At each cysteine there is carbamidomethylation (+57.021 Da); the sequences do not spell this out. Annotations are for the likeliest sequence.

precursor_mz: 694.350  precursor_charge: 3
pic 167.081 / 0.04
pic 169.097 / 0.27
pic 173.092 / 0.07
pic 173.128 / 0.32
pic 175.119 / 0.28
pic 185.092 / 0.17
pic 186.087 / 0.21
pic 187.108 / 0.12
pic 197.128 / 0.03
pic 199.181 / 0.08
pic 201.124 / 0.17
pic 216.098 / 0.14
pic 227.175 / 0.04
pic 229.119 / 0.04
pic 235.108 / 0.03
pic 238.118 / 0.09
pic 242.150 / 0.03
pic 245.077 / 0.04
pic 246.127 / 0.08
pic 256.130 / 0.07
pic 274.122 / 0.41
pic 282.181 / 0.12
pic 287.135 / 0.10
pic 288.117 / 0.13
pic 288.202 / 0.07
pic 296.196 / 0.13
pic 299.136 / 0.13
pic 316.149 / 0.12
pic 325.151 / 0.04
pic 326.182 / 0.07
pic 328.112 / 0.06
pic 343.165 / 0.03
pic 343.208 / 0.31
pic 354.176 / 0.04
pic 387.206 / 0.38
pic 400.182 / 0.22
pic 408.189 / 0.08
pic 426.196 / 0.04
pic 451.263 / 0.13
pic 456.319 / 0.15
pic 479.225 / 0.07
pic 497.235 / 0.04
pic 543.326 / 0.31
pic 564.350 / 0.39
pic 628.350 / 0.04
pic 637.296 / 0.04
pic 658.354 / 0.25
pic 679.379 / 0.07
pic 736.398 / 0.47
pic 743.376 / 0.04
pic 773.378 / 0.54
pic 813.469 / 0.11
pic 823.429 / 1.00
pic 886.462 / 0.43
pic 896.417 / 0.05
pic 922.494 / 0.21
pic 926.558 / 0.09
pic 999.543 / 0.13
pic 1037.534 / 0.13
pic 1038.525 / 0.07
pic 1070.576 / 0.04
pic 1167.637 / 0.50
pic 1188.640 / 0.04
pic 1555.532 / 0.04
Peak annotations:
- y1 +R, 175.119
- y2 +I, 288.202
- y3 +Y, 451.263
- y4 +L, 564.350
- y5 +D, 679.379
- y6 +G, 736.398
- y7 +S, 823.429
- y8 +V, 922.494
- y9 +D, 1037.534
- b2 +LC, 274.122
- b3 +I, 387.206
- b5 +LQ, 628.350
- b6 +D, 743.376
- a2, 246.127
- int TAD, 288.117
Candidates:
* LCILQDETADVSGDLYIR (probable)
Elemental formula: C89H145N23O32S; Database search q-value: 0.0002; Order not shown by the fragments: L1-C2, L4-Q5, E7-A9

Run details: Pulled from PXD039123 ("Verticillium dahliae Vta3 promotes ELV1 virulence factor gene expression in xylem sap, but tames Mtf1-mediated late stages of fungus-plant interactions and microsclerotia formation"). Biological source: Verticillium dahliae JR2. Conditions of this sample: strain: JR2; material: mycelium; medium: potato dextrose medium; time: 5 days growth; extract: GFP-Trap pull-down eluate. The protease here was trypsin. MS/MS acquired on Q Exactive HF. Fragment m/z values are singly charged equivalents where a charge could be assigned, and as recorded otherwise.